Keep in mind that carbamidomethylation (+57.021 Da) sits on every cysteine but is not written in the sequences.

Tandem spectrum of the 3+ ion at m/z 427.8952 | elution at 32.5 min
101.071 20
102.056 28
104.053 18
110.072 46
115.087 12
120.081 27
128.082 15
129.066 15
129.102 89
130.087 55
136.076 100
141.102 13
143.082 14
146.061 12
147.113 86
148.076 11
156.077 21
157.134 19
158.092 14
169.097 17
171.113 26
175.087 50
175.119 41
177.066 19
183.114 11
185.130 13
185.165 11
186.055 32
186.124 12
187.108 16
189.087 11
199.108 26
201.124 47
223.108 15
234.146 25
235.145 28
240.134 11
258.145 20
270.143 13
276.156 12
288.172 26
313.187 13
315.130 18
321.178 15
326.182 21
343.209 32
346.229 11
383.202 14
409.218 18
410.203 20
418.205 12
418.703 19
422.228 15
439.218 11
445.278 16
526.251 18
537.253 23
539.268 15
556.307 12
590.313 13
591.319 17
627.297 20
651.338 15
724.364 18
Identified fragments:
147.11 → y1
276.16 → y2
439.22 → y3
526.25 → y4
627.30 → y5
556.31 → b5
422.23 → b8²⁺
129.10 → y1-H2O
130.09 → y1-NH3
258.15 → y2-H2O
270.14 → b5-NH3²⁺
315.13 → EGQ internal
101.07 → Imm-Q
102.06 → Imm-E
136.08 → Imm-Y
Proposed sequence: KIEGQVTSYEK (0.99)
Mass error: +2.0 ppm; Share of listed intensity explained: 35%; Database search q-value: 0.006; Protein match: Eukaryotic translation initiation factor 3 subunit A (egl-45, P34339); Location: 560-570

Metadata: The study covers Caenorhabditis elegans and Homo sapiens. Protease: trypsin. Spectra were acquired by HCD fragmentation; the instrument was Q Exactive HF.